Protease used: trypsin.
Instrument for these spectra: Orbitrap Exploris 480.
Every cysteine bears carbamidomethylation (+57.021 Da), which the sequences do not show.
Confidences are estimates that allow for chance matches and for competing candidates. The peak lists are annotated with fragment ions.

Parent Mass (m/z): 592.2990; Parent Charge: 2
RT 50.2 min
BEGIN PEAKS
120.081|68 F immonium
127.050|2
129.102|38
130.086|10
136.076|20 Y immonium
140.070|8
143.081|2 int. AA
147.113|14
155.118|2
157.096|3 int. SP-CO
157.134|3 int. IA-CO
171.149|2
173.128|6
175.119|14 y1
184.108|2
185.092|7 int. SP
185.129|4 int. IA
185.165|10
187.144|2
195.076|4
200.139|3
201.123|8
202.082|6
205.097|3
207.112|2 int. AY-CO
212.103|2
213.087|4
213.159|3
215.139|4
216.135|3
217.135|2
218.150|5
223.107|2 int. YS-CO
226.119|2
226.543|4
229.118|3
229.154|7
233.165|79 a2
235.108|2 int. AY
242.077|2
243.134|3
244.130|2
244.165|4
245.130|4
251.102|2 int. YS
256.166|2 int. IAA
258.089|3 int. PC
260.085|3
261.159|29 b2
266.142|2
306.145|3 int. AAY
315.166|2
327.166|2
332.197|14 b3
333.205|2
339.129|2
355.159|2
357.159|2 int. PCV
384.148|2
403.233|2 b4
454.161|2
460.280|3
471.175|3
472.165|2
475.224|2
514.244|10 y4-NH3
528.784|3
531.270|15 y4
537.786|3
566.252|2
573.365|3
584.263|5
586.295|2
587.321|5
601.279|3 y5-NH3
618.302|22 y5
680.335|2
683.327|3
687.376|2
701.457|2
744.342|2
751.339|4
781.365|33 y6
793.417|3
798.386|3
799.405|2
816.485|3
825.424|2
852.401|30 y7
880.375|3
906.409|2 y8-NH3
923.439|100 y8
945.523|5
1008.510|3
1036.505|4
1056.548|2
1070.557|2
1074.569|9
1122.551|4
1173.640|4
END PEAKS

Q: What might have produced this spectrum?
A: FIAAYSPCVR
Probability: 0.99
Runners-up: none found

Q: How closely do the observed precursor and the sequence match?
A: Computed m/z 592.3001, giving -1.8 ppm error.

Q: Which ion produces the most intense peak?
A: At m/z 923.439: y8, corresponding to the last 8 residues (AAYSPCVR), charge 1+.